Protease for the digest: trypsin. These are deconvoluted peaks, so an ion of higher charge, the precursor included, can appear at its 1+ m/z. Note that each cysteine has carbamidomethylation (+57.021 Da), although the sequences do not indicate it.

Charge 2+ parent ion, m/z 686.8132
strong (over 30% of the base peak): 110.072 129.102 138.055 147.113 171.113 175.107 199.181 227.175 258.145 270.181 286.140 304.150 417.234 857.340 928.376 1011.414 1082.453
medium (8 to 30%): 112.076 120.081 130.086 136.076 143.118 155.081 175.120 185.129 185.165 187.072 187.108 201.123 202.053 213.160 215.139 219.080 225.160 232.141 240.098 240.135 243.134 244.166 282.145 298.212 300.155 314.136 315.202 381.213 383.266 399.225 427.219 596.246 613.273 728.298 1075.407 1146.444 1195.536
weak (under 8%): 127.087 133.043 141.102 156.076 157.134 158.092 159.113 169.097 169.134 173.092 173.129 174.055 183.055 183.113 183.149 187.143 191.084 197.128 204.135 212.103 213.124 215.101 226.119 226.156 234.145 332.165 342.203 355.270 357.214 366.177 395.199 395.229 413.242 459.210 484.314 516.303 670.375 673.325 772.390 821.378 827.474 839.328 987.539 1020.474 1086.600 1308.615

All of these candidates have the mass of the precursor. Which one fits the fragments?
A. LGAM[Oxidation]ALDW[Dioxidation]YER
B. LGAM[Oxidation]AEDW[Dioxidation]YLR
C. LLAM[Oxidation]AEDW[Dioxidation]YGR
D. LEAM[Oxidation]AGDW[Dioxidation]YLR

Result: C, LLAM[Oxidation]AEDW[Dioxidation]YGR. The b and y ion matches total 2 for A, 2 for B, 11 for C and 2 for D.

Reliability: 90%
Annotated peaks:
mz,ion
199.181,a2
1082.453,y9-CH4SO
928.376,y7
227.175,b2
1011.414,y8-CH4SO
857.340,y6
728.298,y5
613.273,y4
175.120,y1
596.246,y4-NH3
136.076,immonium Y
298.212,b3
1146.444,y9
232.141,y2
1075.407,y8
1195.536,y10-CH4SO
158.092,y1-NH3
332.165,LAM[Oxidation] internal
839.328,y6-H2O
395.199,y3